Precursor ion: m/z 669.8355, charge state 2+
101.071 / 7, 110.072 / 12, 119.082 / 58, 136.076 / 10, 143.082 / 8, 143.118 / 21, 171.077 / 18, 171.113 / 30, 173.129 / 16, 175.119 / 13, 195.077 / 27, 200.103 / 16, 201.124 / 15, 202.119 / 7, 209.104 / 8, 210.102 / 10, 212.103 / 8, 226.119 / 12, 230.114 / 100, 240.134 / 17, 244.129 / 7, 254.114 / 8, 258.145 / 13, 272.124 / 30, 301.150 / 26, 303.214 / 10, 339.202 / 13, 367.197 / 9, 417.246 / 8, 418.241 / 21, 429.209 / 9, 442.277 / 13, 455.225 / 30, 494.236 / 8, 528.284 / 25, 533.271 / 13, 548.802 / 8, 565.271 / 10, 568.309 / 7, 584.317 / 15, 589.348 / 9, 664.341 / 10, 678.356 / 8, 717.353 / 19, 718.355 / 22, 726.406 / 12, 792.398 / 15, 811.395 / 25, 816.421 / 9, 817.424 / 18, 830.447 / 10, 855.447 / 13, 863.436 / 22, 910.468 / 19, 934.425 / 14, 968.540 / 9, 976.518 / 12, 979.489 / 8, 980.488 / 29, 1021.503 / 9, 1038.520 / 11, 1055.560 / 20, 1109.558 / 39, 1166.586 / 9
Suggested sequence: TQAQVDQLHALD, 99%
Elemental formula: C56H91N17O21
Calculated monoisotopic mass: 1337.6575 Da
Bonds covered: 7 of 11
Protein: Uroporphyrinogen decarboxylase (hemE, P54224)
Residues: 106-117
Residues the ladder does not order: T1-Q2, D6-Q7, A10-D12
Fragment annotation: 101.071 Q immonium, 110.072 H immonium, 202.119 a2, 212.103 b2-18, 230.114 b2, 301.150 b3, 429.209 b4, 455.225 y4, 494.236 int DQLH, 568.309 y5, 678.356 y6-18, 811.395 y7, 910.468 y8, 1021.503 b9, 1038.520 y9, 1109.558 y10

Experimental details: Origin (species): Synechocystis sp. PCC 6803 substr. GT-I. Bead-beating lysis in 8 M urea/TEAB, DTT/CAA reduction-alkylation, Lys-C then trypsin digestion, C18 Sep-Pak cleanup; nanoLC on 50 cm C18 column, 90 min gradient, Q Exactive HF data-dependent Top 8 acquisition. Sample conditions: strain: PCC 6803 substrain GT-I; material: cells; medium: BG-11; setting: turbidostat photobioreactor, artificial day-night light regime, 7% CO2. Digested with trypsin. Instrument: Q Exactive HF; fragmentation: HCD.